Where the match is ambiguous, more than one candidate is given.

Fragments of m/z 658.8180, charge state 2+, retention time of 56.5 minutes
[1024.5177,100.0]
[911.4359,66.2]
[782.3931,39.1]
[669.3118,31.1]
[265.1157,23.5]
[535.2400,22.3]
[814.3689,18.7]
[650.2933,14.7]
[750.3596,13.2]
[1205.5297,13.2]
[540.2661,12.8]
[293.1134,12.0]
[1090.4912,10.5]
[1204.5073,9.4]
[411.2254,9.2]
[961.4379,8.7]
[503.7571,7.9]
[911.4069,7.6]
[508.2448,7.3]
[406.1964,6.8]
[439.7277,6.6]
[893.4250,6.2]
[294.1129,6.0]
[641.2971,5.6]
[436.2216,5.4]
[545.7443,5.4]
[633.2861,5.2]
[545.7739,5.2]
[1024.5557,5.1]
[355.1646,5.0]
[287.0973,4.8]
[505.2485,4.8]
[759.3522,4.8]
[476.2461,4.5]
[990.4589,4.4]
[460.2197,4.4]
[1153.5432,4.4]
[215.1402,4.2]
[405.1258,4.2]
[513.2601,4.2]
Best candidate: YEIELEEYTK
Conf.: 99%
Alternative assignments: none found
Elemental formula: C60H89N11O22
Monoisotopic mass: 1315.6184 Da
Precursor mass error: +2.3 ppm
Matched intensity: 64%
Cleavages seen: 6 of 9
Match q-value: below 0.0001
Peak identities: 411.2254: y(3), 540.2661: y(4), 669.3118: y(5), 782.3931: y(6), 911.4359: y(7), 1024.5177: y(8), 293.1134: b(2), 406.1964: b(3), 535.2400: b(4), 893.4250: y(7)-18, 503.7571: y(8)-18(2+), 759.3522: b(6)-18, 265.1157: a(2)

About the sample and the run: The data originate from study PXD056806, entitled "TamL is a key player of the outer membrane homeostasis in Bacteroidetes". The sample originates from Flavobacterium johnsoniae. Sample conditions: medium: CYE medium. Digestion enzyme: trypsin. Data were collected on timsTOF Pro.